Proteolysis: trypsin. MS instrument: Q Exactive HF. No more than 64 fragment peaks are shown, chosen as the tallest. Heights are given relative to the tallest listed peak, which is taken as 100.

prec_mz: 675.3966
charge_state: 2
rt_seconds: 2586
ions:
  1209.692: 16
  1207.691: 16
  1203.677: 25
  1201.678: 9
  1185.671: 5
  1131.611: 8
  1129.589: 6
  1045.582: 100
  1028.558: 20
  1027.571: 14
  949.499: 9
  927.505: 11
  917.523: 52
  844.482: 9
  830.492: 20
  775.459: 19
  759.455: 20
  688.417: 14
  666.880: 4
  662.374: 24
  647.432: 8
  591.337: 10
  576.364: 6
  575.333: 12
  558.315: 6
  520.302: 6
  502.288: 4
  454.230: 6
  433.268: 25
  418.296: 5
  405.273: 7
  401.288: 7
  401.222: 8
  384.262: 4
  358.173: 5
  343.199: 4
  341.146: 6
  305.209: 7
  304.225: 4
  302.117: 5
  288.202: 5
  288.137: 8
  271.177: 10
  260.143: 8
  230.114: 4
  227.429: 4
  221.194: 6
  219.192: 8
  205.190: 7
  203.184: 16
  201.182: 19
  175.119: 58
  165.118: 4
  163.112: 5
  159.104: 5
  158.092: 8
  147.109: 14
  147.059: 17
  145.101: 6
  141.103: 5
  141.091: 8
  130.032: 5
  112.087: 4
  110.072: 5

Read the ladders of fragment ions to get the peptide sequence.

A neutral mass of 1348.779 Da follows from the precursor at m/z 675.3966 with charge 2+.

In the y series, reading runs from the C-terminus and begins at water plus a proton (19.018):
y1 175.119: +156.101 = R
y2 288.202: +113.083 = L/I
y3 401.288: +113.086 = L/I
y? 575.333: +174.045 = tentatively S + S
y? 688.417: +113.084 = L/I
y? 759.455: +71.038 = A
y? 830.492: +71.037 = A
y? 917.523: +87.031 = S
Taking the last y ion from MH+ leaves 432.26 = Q with the terminal +304.21

Beginning at a proton (1.007), read the b ions from the N-terminus:
b1 433.268: +432.261 = Q with the terminal +304.21
b2 520.302: +87.034 = S
b3 591.337: +71.035 = A
b4 662.374: +71.037 = A
b5 775.459: +113.085 = L/I
b? 949.499: +174.040 = a gap, not read here
Final b -> MH+ less water: 382.28 = a gap, not read here

These steps get as far as [+304.2054]-QSAAL{174.040}LLR, leaving the gaps open. I and L are not distinguished.

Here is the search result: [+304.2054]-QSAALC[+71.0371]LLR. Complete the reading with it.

Gap 174.040 -> C[+71.0371] (174.046)
Calculated mass 1348.780 Da; observed 1348.779 Da.

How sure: fairly high, 90%
Ions assigned:
112.087  immonium R-NH3
158.092  y1-NH3
175.119  y1
230.114  internal SAA
260.143  internal LC[+71.0371]-CO
271.177  y2-NH3
288.137  internal LC[+71.0371]
288.202  y2
305.209  whole tag
343.199  internal SAAL
384.262  y3-NH3
401.222  internal LC[+71.0371]L
401.288  y3
405.273  a1
433.268  b1
502.288  b2-H2O
520.302  b2
575.333  y4
591.337  b3
662.374  b4
666.880  precursor-NH3^2
688.417  y5
759.455  y6
775.459  b5
830.492  y7
917.523  y8
949.499  b6